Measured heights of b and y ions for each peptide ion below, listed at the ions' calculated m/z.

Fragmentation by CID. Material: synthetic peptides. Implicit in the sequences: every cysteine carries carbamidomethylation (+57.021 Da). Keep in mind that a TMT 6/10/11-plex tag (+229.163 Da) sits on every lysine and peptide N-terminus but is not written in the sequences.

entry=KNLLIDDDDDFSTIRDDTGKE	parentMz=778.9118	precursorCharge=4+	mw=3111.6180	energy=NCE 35
# mass/charge	I(rel)	Annotation
294.218	5	b1^2+
351.239	11	b2^2+
407.781	31	b3^2+
450.907	3	y10^3+
464.323	39	b4^2+
499.930	3	y11^3+
505.318	5	y2
520.865	23	b5^2+
525.275	3	y7^2+
538.272	3	y12^3+
562.340	7	y3
576.614	1	y13^3+
578.379	46	b6^2+
581.817	4	y8^2+
587.428	7	b1
614.957	5	y14^3+
632.341	11	y9^2+
635.892	26	b7^2+
653.299	4	y15^3+
663.387	42	y4
675.857	15	y10^2+
691.641	18	y16^3+
693.406	31	b8^2+
701.471	15	b2
729.336	9	y17^3+
740.735	24	b15^3+
749.391	100	y11^2+
750.919	43	b9^2+
767.031	12	y18^3+
804.725	4	y19^3+
806.904	18	y12^2+
808.433	92	b10^2+
814.555	7	b3
817.420	32	b17^3+
851.102	5	b18^3+
864.418	23	y13^2+
870.110	3	b19^3+
881.967	9	b11^2+
893.441	14	y6
921.931	23	y14^2+
925.483	9	b12^2+
927.639	20	b4
976.007	8	b13^2+
979.445	39	y15^2+
989.196	16	b20^3+
1032.549	7	b14^2+
1036.958	24	y16^2+
1040.723	1	b5
1049.542	3	y7
1093.500	26	y17^2+
1150.042	15	y18^2+
1155.750	3	b6
1168.113	1	b16^2+
1206.584	3	y19^2+
1225.626	3	b17^2+
1263.674	1	y9
//

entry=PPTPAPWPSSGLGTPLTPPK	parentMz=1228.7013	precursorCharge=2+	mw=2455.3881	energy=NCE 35
# mass/charge	I(rel)	Annotation
376.276	33	y1
473.328	13	y2
525.323	11	b3
570.381	100	y3
671.429	19	y4
692.406	2	y12^2+
693.413	24	b5
740.932	2	y13^2+
784.513	1	y5
790.466	1	b6
881.566	37	y6
882.498	13	y15^2+
966.543	2	y17^2+
976.545	41	b7
982.613	4	y7
1039.635	9	y8
1065.594	2	y19^2+
1073.598	1	b8
1152.719	3	y9
1160.630	6	b9
1209.740	3	y10
1247.662	5	b10
1296.772	3	y11
1304.684	4	b11
1383.804	1	y12
1417.768	16	b12
1474.789	8	b13
1480.857	19	y13
1575.837	50	b14
1666.937	1	y14
1763.989	12	y15
1785.974	18	b16
1887.021	96	b17
1932.079	9	y17
//

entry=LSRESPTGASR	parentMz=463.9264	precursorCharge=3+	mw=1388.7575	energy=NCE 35
# mass/charge	I(rel)	Annotation
131.579	1	y2^2+
175.119	33	y1
246.132	2	y5^2+
262.151	10	y2
293.697	34	b3^2+
294.659	21	y6^2+
333.188	5	y3
338.175	4	y7^2+
343.254	13	b1
358.219	28	b4^2+
390.210	36	y4
401.735	42	b5^2+
430.286	20	b2
450.261	11	b6^2+
480.746	5	y9^2+
491.257	32	y5
500.785	13	b7^2+
524.263	13	y10^2+
529.296	27	b8^2+
564.814	71	b9^2+
586.387	21	b3
588.310	66	y6
608.330	100	b10^2+
675.342	23	y7
715.430	1	b4
802.462	1	b5
804.385	11	y8
1057.584	1	b8
//